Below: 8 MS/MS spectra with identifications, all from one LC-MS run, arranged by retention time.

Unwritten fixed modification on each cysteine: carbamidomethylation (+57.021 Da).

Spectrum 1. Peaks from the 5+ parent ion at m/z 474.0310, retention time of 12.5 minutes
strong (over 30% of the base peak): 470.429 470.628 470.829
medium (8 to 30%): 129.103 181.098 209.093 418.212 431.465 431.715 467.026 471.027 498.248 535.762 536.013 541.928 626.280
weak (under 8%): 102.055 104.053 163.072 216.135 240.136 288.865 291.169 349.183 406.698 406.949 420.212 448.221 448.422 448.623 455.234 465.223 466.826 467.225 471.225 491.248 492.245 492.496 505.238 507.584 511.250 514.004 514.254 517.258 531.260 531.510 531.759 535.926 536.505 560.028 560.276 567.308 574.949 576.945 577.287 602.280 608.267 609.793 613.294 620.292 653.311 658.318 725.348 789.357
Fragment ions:
mz,ion
163.072,y_2 +SG
291.169,y_3 +K
420.212,y_4 +E
491.248,y_5 +A
620.292,y_6 +E
418.212,y_8 2+ +SK
455.234,y_12 3+
498.248,y_13 3+ +E
541.928,y_14 3+ +M
574.949,y_15 3+ +V
613.294,y_16 3+ +D
448.221,y_20 5+
602.280,y_6-H2O
209.093,b_2-H2O
626.280,b_6-H2O
725.348,b_7-H2O
102.055,a_1
470.429,parent-H2O 5+
470.628,parent-NH3 5+
216.135,internal SK
104.053,Imm-M
448.422,y_20 5+ iso1
448.623,y_20 5+ iso2
470.829,parent-NH3 5+ iso1
471.027,parent-NH3 5+ iso2
471.225,parent-NH3 5+ iso3
First choice: EPSSKDVMEKREDSKEAEKSG
Estimated confidence: secure, 99%

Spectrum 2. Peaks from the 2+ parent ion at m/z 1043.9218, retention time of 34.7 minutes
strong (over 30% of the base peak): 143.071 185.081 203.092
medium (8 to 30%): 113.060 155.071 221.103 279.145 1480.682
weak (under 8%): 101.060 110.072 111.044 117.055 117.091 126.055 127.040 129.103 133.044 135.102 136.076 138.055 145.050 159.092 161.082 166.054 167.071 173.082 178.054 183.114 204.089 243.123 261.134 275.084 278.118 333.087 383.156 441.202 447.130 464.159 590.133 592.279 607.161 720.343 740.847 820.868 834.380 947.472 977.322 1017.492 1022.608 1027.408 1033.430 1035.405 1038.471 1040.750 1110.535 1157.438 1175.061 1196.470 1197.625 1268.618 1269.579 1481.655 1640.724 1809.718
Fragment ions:
mz,ion
278.118,y_2 +CV
592.279,y_5 +KGE
720.343,y_6 +Q
834.380,y_7 +N
947.472,y_8 +L
1110.535,y_9 +Y
1268.618,y_11 +GT
1480.682,y_13 +PD
740.847,y_13 2+
1640.724,y_14 +C
820.868,y_14 2+
333.087,b_3 +DGC
447.130,b_4 +N
607.161,b_5 +C
977.322,b_9
1809.718,b_16
590.133,b_5-NH3
1035.405,parent-NH3 2+
133.044,Imm-C(cam)
136.076,Imm-Y
First choice: DGCNCPDGTYLNQKGECV
Estimated confidence: secure, 99%

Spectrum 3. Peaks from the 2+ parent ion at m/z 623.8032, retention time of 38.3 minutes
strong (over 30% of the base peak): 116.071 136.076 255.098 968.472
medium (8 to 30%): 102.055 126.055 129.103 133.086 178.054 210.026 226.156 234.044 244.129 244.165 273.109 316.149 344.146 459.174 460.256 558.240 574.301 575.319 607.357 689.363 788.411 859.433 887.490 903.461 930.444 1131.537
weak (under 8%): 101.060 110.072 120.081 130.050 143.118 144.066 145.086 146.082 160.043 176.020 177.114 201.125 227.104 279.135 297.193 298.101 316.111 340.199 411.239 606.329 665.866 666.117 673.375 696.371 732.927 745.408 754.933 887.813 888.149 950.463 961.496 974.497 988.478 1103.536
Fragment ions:
mz,ion
116.071,y_1 +P
279.135,y_2 +Y
575.319,y_5 +PKA
689.363,y_6 +N
903.461,y_8 +DV
974.497,y_9 +A
1103.536,y_10 +E
144.066,b_1 +(+42.01)-T
273.109,b_2 +E
344.146,b_3 +A
459.174,b_4 +D
558.240,b_5 +V
968.472,b_9
1131.537,b_10 +Y
460.256,y_4-H2O
255.098,b_2-H2O
950.463,b_9-H2O
316.149,a_3
226.156,internal PK
297.193,internal PKA
340.199,internal NPK
411.239,internal NPKA
102.055,Imm-E
136.076,Imm-Y
First choice: (+42.01)-TEADVNPKAYP
Estimated confidence: secure, 99%

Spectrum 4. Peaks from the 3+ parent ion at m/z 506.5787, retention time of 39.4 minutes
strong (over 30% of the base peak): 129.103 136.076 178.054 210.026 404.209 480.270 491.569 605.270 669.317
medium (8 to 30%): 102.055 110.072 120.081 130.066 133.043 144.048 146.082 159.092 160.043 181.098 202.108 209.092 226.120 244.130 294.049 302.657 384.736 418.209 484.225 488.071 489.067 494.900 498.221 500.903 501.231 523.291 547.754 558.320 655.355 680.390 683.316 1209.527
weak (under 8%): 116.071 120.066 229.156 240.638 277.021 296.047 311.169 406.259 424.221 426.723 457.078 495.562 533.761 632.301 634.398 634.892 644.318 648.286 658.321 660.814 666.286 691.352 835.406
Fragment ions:
mz,ion
181.098,y_1 +Y-(-0.98)
424.221,y_3 +DK
523.291,y_4 +V
683.316,y_5 +C
835.406,b_6
418.209,b_6 2+
498.221,b_7 2+ +C
547.754,b_8 2+ +V
1209.527,b_9 +D
605.270,b_9 2+
669.317,b_10 2+ +K
666.286,y_5-NH3
632.301,b_5-NH3
660.814,b_10-NH3 2+
500.903,parent-NH3 3+
120.081,Imm-F
133.043,Imm-C(cam)
136.076,Imm-Y
159.092,Imm-W
First choice: KRGFCWCVDKY-(-0.98)
Estimated confidence: secure, 99%

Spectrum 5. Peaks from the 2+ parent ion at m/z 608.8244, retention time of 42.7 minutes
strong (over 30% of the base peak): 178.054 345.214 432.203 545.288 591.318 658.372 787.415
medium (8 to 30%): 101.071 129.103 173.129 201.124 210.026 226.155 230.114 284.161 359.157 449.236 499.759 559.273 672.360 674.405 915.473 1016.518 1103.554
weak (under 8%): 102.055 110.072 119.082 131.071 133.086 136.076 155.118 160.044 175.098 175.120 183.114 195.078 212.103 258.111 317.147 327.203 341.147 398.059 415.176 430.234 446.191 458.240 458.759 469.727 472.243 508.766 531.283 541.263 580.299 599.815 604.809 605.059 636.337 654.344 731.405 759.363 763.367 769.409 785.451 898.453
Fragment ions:
mz,ion
175.120,y_1 +R
432.203,y_3 +PC
545.288,y_4 +I
658.372,y_5 +I
787.415,y_6 +E
915.473,y_7 +Q
458.240,y_7 2+
1016.518,y_8 +T
508.766,y_8 2+
1103.554,y_9 +S
201.124,b_2 +LS
430.234,b_4 +TQ
559.273,b_5 +E
672.360,b_6 +I
785.451,b_7 +I
415.176,y_3-NH3
769.409,y_6-H2O
898.453,y_7-NH3
449.236,y_7-H2O 2+
499.759,y_8-H2O 2+
183.114,b_2-H2O
284.161,b_3-H2O
541.263,b_5-H2O
654.344,b_6-H2O
173.129,a_2
599.815,parent-H2O 2+
212.103,internal TQ-H2O
230.114,internal TQ
258.111,internal QE
317.147,internal STQ
341.147,internal TQE-H2O
359.157,internal TQE
446.191,internal STQE
472.243,internal TQEI
101.071,Imm-Q
102.055,Imm-E
First choice: LSTQEIIPCR
Estimated confidence: secure, 99%

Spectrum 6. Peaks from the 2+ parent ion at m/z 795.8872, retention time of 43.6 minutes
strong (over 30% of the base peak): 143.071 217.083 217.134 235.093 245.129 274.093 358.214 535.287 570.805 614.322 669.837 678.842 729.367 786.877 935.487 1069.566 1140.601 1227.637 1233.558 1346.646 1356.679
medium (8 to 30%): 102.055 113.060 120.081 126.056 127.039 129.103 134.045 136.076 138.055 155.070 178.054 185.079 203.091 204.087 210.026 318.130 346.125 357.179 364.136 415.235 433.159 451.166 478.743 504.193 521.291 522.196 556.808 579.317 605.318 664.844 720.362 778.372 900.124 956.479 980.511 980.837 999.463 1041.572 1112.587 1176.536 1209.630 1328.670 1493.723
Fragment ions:
mz,ion
134.045,y_1 +D
235.093,y_2 +T
364.136,y_3 +E
451.166,y_4 +S
1176.536,y_10
1233.558,y_11 +G
1346.646,y_12 +L
1493.723,y_13 +F
245.129,b_2 +PF
358.214,b_3 +L
415.235,b_4 +G
956.479,b_8
478.743,b_8 2+
1069.566,b_9 +I
535.287,b_9 2+
1140.601,b_10 +A
570.805,b_10 2+
1227.637,b_11 +S
614.322,b_11 2+
1356.679,b_12 +E
678.842,b_12 2+
729.367,b_13 2+ +T
217.083,y_2-H2O
346.125,y_3-H2O
433.159,y_4-H2O
504.193,y_5-H2O
1209.630,b_11-H2O
605.318,b_11-H2O 2+
669.837,b_12-H2O 2+
720.362,b_13-H2O 2+
217.134,a_2
1041.572,a_9
786.877,parent-H2O 2+
318.130,internal SET
102.055,Imm-E
120.081,Imm-F
First choice: PFLGPRQCIASETD
Estimated confidence: secure, 99%

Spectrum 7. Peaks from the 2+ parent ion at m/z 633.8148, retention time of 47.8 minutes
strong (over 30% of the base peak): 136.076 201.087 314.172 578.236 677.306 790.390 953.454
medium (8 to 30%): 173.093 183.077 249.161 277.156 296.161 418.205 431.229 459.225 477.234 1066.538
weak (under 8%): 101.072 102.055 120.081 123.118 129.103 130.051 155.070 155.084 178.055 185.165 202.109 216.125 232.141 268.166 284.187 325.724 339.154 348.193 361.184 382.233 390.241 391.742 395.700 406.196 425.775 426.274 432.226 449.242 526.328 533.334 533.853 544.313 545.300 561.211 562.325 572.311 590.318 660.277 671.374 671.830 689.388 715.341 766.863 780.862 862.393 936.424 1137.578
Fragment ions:
mz,ion
232.141,y_2 +RG
361.184,y_3 +E
418.205,y_4 +G
578.236,y_5 +C
677.306,y_6 +V
339.154,y_6 2+
790.390,y_7 +L
395.700,y_7 2+
953.454,y_8 +Y
1066.538,y_9 +L
1137.578,y_10 +A
201.087,b_2 +EA
314.172,b_3 +L
477.234,b_4 +Y
590.318,b_5 +L
689.388,b_6 +V
561.211,y_5-NH3
660.277,y_6-NH3
936.424,y_8-NH3
183.077,b_2-H2O
296.161,b_3-H2O
459.225,b_4-H2O
572.311,b_5-H2O
671.374,b_6-H2O
102.055,a_1
173.093,a_2
449.242,a_4
562.325,a_5
249.161,internal LY-CO
277.156,internal LY
348.193,internal ALY
390.241,internal LYL
136.076,Imm-Y
First choice: EALYLVCGERG
Estimated confidence: secure, 99%

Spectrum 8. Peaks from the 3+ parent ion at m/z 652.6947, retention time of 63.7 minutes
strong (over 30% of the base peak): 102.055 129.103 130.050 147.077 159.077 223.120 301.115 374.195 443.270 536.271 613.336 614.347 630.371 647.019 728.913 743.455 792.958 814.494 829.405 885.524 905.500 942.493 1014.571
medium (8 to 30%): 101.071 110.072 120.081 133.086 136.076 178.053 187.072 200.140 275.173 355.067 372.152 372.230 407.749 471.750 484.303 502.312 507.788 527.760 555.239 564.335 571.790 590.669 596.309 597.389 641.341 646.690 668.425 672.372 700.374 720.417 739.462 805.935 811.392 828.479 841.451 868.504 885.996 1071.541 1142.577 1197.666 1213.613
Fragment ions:
mz,ion
147.077,y_1 +Q
275.173,y_2 +K
502.312,y_4 +RA
630.371,y_5 +Q
743.455,y_6 +L
372.230,y_6 2+
814.494,y_7 +A
407.749,y_7 2+
885.524,y_8 +A
443.270,y_8 2+
1014.571,y_9 +E
507.788,y_9 2+
564.335,y_10 2+ +L
672.372,y_12 2+ +SE
728.913,y_13 2+ +L
792.958,y_14 2+ +K
828.479,y_15 2+ +A
590.669,y_16 3+ +N
614.347,y_17 3+ +A
187.072,b_2 +DA
301.115,b_3 +N
372.152,b_4 +A
613.336,b_6 +KL
829.405,b_8 +SE
942.493,b_9 +L
471.750,b_9 2+
1071.541,b_10 +E
536.271,b_10 2+
1142.577,b_11 +A
571.790,b_11 2+
1213.613,b_12 +A
805.935,b_15 2+ +LQR
841.451,b_16 2+ +A
905.500,b_17 2+ +K
130.050,y_1-NH3
484.303,y_4-H2O
868.504,y_8-NH3
596.309,b_6-NH3
811.392,b_8-H2O
527.760,b_10-NH3 2+
159.077,a_2
646.690,parent-H2O 3+
647.019,parent-NH3 3+
200.140,internal AK
101.071,Imm-Q
102.055,Imm-E
First choice: DANAKLSELEAALQRAKQ
Estimated confidence: probable, 90%

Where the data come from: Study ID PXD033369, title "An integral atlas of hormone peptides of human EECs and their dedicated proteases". The material is from Homo sapiens. Sample conditions: genotype: wild type. A protease was not used on the sample before the peptides were measured. Spectra from Orbitrap Exploris 480.